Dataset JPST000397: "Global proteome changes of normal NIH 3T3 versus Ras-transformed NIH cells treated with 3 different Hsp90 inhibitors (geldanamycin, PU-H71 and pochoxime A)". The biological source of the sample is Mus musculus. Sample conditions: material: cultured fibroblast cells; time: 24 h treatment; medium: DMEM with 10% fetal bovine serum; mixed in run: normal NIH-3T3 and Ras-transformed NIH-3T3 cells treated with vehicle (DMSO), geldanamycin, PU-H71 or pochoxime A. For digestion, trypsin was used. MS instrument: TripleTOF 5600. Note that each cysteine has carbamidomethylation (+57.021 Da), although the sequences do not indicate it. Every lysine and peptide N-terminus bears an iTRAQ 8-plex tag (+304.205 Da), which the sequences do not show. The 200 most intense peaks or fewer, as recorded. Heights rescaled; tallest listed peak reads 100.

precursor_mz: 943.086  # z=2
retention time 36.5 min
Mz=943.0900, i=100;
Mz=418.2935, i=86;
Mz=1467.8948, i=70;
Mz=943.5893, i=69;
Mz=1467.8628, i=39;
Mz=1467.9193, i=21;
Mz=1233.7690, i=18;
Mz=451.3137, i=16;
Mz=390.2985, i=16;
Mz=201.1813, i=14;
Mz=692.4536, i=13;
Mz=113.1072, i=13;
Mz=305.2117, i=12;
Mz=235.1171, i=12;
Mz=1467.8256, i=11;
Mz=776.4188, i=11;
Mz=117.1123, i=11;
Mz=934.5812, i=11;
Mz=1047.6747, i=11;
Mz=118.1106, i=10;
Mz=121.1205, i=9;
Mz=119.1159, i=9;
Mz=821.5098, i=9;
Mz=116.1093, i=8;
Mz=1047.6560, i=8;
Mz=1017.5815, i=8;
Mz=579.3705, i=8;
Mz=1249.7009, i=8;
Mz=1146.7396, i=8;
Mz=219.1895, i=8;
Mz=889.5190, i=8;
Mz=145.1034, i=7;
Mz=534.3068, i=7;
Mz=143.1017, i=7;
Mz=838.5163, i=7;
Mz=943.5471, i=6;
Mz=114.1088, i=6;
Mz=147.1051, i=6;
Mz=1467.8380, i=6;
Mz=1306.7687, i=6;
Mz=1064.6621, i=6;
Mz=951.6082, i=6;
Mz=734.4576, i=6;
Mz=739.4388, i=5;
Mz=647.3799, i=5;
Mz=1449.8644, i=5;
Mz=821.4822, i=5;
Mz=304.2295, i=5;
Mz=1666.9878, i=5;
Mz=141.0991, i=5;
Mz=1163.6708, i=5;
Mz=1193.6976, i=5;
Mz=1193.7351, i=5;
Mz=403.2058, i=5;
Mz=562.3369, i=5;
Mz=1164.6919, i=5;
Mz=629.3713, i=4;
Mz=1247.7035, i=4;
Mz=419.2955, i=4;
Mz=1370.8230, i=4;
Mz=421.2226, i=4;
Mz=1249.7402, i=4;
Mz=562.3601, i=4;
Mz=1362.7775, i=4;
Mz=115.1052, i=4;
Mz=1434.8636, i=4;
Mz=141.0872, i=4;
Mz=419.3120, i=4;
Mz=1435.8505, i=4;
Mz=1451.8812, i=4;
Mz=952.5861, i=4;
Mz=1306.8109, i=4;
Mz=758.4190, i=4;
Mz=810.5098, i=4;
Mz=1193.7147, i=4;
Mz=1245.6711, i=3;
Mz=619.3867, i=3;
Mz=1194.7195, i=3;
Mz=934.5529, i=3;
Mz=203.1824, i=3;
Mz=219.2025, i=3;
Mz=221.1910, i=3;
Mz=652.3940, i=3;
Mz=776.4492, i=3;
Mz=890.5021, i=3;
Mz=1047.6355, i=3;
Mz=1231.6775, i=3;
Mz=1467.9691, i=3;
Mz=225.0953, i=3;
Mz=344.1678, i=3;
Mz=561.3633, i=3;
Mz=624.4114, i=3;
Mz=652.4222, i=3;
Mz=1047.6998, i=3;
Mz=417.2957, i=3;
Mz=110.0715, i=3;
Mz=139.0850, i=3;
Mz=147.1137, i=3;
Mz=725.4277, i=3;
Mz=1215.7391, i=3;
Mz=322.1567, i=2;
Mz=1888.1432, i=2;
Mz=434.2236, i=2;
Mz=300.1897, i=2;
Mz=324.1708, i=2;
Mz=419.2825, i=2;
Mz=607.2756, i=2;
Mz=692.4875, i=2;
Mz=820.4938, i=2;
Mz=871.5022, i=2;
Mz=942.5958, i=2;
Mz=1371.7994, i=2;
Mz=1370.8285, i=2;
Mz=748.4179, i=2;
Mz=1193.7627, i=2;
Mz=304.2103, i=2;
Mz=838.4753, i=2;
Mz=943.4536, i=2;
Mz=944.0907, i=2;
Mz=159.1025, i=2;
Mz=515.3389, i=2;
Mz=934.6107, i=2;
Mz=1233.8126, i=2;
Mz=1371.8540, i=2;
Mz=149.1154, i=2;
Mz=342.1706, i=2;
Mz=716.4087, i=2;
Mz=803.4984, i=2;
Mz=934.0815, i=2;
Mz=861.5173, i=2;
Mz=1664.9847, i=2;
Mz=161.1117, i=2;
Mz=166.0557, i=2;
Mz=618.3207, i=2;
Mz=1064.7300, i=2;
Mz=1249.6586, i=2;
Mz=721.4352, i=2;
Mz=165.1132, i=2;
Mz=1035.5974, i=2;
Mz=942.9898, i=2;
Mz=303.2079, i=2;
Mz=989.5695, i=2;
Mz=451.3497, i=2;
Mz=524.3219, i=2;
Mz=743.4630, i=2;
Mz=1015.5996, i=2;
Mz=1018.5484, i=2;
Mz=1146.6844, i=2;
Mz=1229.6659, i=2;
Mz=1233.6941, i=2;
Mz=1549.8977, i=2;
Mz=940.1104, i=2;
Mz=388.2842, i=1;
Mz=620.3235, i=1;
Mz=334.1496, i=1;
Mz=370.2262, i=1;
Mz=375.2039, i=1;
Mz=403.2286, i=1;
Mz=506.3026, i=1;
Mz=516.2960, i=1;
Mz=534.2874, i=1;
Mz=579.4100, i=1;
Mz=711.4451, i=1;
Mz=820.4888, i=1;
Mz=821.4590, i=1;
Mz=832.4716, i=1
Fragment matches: 451.3137 = y1 +K, 579.3705 = y2 +Q, 692.4536 = y3 +I, 821.5098 = y4 +E, 934.5812 = y5 +L, 1047.6747 = y6 +L, 1146.7396 = y7 +V, 1233.7690 = y8 +S, 1370.8285 = y9 +H, 1467.8948 = y10 +P, 734.4576 = y10++, 418.2935 = b1 +L, 515.3389 = b2 +P, 739.4388 = b4 +HS, 838.5163 = b5 +V, 951.6082 = b6 +L, 1064.6621 = b7 +L, 1193.7147 = b8 +E, 1306.8109 = b9 +I, 1434.8636 = b10 +Q, 561.3633 = y2-H2O, 562.3601 = y2-NH3, 803.4984 = y4-H2O, 1215.7391 = y8-H2O, 1449.8644 = y10-H2O, 725.4277 = y10-H2O++, 721.4352 = b4-H2O, 820.4938 = b5-H2O, 390.2985 = a1, 624.4114 = a3, 711.4451 = a4, 810.5098 = a5, 934.0815 = parent-H2O++, 943.0900 = parent++, 235.1171 = internal-PH, 300.1897 = internal-SVL, 110.0715 = imm H, 305.2117 = intact tag, 113.1072 = tag reporter, 114.1088 = tag reporter, 115.1052 = tag reporter, 116.1093 = tag reporter, 117.1123 = tag reporter, 118.1106 = tag reporter, 119.1159 = tag reporter, 121.1205 = tag reporter, 419.2955 = b1 isotope, 943.5893 = parent++ isotope, 944.0907 = parent++ 2nd isotope, 1194.7195 = b8 isotope
ID: LPHSVLLEIQK
Confidence: almost certain, 99%
Mods: only the fixed ones
Backbone bonds with an ion: 10 of 10
Organism: Mus musculus
Residues the ladder does not order: none